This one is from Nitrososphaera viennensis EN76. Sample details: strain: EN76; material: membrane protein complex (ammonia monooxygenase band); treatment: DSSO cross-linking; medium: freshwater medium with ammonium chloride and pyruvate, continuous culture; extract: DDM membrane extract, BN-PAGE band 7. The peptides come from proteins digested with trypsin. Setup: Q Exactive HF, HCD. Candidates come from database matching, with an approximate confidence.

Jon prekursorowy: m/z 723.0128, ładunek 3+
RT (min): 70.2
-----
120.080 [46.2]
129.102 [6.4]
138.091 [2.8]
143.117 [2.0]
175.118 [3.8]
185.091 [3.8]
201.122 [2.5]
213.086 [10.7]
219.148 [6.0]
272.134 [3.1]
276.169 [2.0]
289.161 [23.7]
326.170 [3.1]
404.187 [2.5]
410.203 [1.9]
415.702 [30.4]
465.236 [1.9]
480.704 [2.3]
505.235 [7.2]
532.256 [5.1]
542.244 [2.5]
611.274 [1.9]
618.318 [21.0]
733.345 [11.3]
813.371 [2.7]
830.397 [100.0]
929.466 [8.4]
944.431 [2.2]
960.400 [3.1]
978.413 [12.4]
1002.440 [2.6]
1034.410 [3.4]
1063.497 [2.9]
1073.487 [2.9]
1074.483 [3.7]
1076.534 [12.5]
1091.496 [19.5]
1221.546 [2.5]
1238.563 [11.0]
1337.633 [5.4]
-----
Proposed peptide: FKETGDNT(+27.99)GIFVPDITDNR [0.45] / FKET(+27.99)GDNTGIFVPDITDNR [0.40]
The doubt is over which residue is modified.
Source protein: Uncharacterized protein (NVIE_016740, A0A060HS03)
Protein positions: 385-403
Organism: Nitrososphaera viennensis
Fragment matches, assuming the first:
830.397,y7
120.080,immonium F
415.702,y7^2
289.161,y2
618.318,y5
1091.496,b10
1076.534,y9
978.413,b9
733.345,y6
1238.563,b11
213.086,internal-PD
929.466,y8
505.235,y4
1337.633,b12
175.118,y1
185.091,internal-PD-CO
1074.483,b10-H2O isotope
960.400,b9-H2O
272.134,y2-NH3
326.170,internal-PDI
1073.487,b10-H2O
1063.497,a10
813.371,y7-NH3
542.244,internal-PDITD
404.187,y3
1221.546,b11-NH3
480.704,b9-H2O^2
276.169,b2
611.274,b11-NH3^2
465.236,y8^2